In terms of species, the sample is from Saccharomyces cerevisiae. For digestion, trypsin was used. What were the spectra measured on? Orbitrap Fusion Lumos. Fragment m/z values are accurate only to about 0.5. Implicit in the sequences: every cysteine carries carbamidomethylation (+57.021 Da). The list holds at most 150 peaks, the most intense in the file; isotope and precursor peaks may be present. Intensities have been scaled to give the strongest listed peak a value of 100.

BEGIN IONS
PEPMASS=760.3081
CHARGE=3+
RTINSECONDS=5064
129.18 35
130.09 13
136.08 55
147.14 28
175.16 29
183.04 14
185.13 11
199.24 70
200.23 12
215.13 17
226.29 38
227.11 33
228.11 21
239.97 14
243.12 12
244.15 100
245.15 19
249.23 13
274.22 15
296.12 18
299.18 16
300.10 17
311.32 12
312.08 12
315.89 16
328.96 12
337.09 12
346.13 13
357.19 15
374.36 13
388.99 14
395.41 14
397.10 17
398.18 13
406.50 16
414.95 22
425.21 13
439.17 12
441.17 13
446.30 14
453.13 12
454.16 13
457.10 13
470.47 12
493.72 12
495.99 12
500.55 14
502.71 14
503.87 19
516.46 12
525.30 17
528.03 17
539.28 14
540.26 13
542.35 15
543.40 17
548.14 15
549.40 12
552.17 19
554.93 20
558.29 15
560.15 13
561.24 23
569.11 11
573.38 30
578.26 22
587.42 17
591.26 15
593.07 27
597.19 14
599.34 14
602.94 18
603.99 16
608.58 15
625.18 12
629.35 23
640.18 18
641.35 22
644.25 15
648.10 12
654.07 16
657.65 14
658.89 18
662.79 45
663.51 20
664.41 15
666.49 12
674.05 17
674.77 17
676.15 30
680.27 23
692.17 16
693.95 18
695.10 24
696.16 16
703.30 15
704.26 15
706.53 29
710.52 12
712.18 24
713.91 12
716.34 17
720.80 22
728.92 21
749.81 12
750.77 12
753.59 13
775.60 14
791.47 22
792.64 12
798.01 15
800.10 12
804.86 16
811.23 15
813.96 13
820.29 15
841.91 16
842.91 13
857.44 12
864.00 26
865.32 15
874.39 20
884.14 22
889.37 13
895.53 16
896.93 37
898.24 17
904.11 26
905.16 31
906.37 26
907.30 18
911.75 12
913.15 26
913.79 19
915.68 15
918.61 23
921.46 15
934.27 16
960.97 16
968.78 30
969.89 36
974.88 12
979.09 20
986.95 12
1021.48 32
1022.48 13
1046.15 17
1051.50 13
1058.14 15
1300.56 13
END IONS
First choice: ILENIS[Phospho]DDDYDDDDDGNKK
Probability: 70%
Other possibilities: ILENISDDDY[Phospho]DDDDDGNKK [30%]
Species: Saccharomyces cerevisiae; Neutral mass: 2277.902 Da
Ions assigned (first sequence): 147.14 -> y_1, 446.30 -> y_4, 561.24 -> y_5, 676.15 -> y_6, 791.47 -> y_7, 1021.48 -> y_9, 905.16 -> y_15^2, 865.32 -> b_7, 129.18 -> y_1-18, 896.93 -> b_16-98^2, 199.24 -> a_2, 136.08 -> Y immonium, 792.64 -> y_7 M+1, 1022.48 -> y_9 M+1